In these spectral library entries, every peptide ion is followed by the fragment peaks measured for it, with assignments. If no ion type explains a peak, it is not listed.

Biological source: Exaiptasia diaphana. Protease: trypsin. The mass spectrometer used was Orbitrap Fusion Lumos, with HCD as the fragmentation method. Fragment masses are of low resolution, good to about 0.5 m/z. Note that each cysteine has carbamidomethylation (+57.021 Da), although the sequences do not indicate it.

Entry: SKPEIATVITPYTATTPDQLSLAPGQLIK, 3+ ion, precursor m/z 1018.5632
136.1 [19] (imm Y)
187.2 [13] (y3 2+)
521.3 [15] (b10 2+)
638.4 [17] (y6-NH3)
655.4 [100] (y6)
656.5 [51] (y6 isotope)
701.4 [15] (b13 2+)
726.5 [44] (y7)
740.4 [74] (y14 2+)
826.6 [22] (b8)
839.6 [18] (y8)
926.7 [35] (y9)
927.6 [26] (y9 isotope)
939.5 [32] (b9)
1022.6 [18] (b10-H2O or y10-NH3)
1039.6 [27] (y10)
1040.6 [46] (b10)
1041.7 [23] (b10 isotope)
1167.7 [14] (y11)
1379.8 [50] (y13)
1380.8 [24] (y13 isotope)
Assignment confidence: high

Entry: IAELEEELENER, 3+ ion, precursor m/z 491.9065
157.1 [9] (y1-H2O or a2)
175.1 [17] (y1)
185.1 [15] (b2)
214.2 [100] (b4 2+)
314.2 [14] (b3)
418.3 [21] (y3)
427.3 [8] (b4)
547.3 [35] (y4)
548.3 [13] (y4 isotope)
556.4 [9] (b5)
660.4 [19] (y5)
661.4 [8] (y5 isotope)
789.4 [8] (y6)
Assignment confidence: high

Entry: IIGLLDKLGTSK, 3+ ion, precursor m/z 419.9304
129.2 [98] (y1-H2O)
147.2 [53] (y1)
199.3 [100] (a2)
216.2 [20] (y2-H2O)
227.2 [29] (b2)
234.2 [24] (y2)
284.2 [30] (b3)
288.3 [46] (y8 3+)
392.3 [49] (y4)
431.5 [43] (y8 2+)
505.3 [31] (y5)
516.5 [77] (y10 2+)
573.1 [25] (y11 2+)
633.4 [29] (y6)
748.5 [53] (y7)
749.5 [20] (y7 isotope)
861.6 [44] (y8)
862.5 [24] (y8 isotope)
Assignment confidence: high

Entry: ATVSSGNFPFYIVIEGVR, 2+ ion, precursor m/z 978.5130
120.1 [22] (imm F)
136.1 [13] (imm Y)
173.1 [24] (b2)
175.1 [34] (y1)
254.2 [24] (b3-H2O)
331.2 [23] (y3)
341.2 [18] (b4-H2O)
342.2 [22] (b4-NH3)
442.3 [13] (y4-H2O)
460.3 [19] (y4)
486.3 [13] (b6-NH3)
573.4 [21] (y5)
672.4 [20] (y6)
785.5 [18] (y7)
948.6 [13] (y8)
1192.8 [100] (y10)
Assignment confidence: high

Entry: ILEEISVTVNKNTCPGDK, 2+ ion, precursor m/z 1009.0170
129.1 [36] (y1-H2O)
199.2 [56] (a2)
227.2 [67] (b2)
356.2 [36] (b3)
398.3 [13] (y4-H2O)
416.3 [100] (y4)
417.2 [19] (y4 isotope)
457.3 [22] (a4)
467.4 [13] (b4-H2O)
485.3 [90] (b4)
486.2 [25] (b4 isotope)
570.4 [14] (a5)
576.3 [27] (y5)
667.3 [25] (b6-H2O or y12 2+)
677.4 [19] (y6)
791.4 [43] (y7)
831.5 [17] (y15 2+)
896.1 [32] (y16 2+)
919.5 [30] (y8)
952.5 [13] (y17 2+)
1000.3 [18] (precursor-H2O 2+)
1033.5 [54] (y9)
1034.6 [19] (y9 isotope)
1132.6 [37] (y10)
1133.5 [16] (y10 isotope)
1216.7 [16] (y11-NH3)
1233.7 [85] (y11)
1234.7 [32] (y11 isotope)
1332.8 [29] (y12)
1333.8 [13] (y12 isotope)
1419.7 [50] (y13)
1420.8 [29] (y13 isotope)
Assignment confidence: high

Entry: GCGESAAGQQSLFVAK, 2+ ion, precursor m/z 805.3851
120.1 [22] (imm F)
129.1 [42] (y1-H2O)
147.2 [34] (y1)
218.2 [94] (b2 or y2)
275.1 [27] (b3)
317.3 [31] (y3)
376.2 [15] (a4)
404.3 [20] (b4)
464.3 [45] (y4)
577.4 [22] (y5)
664.5 [37] (y6)
792.5 [22] (y7)
796.5 [24] (precursor-H2O 2+)
977.7 [100] (y9)
978.7 [42] (y9 isotope)
1048.7 [71] (y10)
1049.6 [35] (y10 isotope)
1119.7 [35] (y11)
1120.7 [24] (y11 isotope)
1206.8 [51] (y12)
1207.7 [31] (y12 isotope)
Assignment confidence: high